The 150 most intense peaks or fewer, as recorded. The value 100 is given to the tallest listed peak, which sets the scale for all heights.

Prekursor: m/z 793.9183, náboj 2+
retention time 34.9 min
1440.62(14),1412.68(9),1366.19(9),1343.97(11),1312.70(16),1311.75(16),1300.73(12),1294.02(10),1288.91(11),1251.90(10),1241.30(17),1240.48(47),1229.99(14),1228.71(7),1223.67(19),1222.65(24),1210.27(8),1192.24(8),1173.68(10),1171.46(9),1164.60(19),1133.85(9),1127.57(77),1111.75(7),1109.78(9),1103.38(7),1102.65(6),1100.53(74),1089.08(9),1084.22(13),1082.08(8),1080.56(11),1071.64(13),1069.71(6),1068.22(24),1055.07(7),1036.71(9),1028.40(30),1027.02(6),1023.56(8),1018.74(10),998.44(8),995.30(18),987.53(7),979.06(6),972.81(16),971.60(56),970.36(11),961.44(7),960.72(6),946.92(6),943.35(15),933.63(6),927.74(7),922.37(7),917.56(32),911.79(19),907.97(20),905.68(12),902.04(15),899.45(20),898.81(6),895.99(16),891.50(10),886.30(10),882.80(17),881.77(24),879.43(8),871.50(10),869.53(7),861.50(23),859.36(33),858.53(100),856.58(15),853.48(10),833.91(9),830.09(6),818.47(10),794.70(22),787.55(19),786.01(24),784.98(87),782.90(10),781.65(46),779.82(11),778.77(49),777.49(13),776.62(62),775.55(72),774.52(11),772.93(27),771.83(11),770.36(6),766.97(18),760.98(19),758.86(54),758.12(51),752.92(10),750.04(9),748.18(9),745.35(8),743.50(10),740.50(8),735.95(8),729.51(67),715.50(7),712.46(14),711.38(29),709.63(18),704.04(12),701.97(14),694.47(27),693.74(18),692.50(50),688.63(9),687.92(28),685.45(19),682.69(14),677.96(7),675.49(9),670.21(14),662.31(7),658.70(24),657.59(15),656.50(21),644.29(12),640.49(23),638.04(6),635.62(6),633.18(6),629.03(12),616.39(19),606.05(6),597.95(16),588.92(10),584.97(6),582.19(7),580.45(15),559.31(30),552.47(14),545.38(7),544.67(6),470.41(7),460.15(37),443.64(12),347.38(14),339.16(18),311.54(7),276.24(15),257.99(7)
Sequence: AESAQELGLEVLAEK [near certain]
Elemental formula: C68H115N17O26; Calculated monoisotopic mass: 1585.8199 Da; Precursor mass error: +1.3 ppm; Measured neutral mass: 1585.822 Da
Identified fragments: 257.99 is y2-H2O | 276.24 is y2 | 460.15 is y4 | 559.31 is y5 | 616.39 is b6 | 729.51 is b7 | 758.86 is y14 2+ | 784.98 is prec-H2O 2+ | 858.53 is y8 | 859.36 is y8 isotope | 899.45 is b9 | 971.60 is y9 | 1028.40 is b10 | 1100.53 is y10 | 1127.57 is b11 | 1222.65 is b12-H2O | 1223.67 is b12-H2O isotope | 1228.71 is y11 | 1240.48 is b12 | 1241.30 is b12 isotope | 1311.75 is b13 | 1312.70 is b13 isotope | 1440.62 is b14

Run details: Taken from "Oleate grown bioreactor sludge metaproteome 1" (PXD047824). Recorded for this sample: organism: bioreactor sludge microbial community; material: anaerobic bioreactor sludge; treatment: oleate (C18:1); medium: oleate; extract: SDS-PAGE gel fraction, trypsin digest; method: nanoLC-MS/MS, LTQ-Orbitrap. Digestion protease: trypsin. The spectra were recorded with CID fragmentation. Fragment tolerance: 0.5 m/z.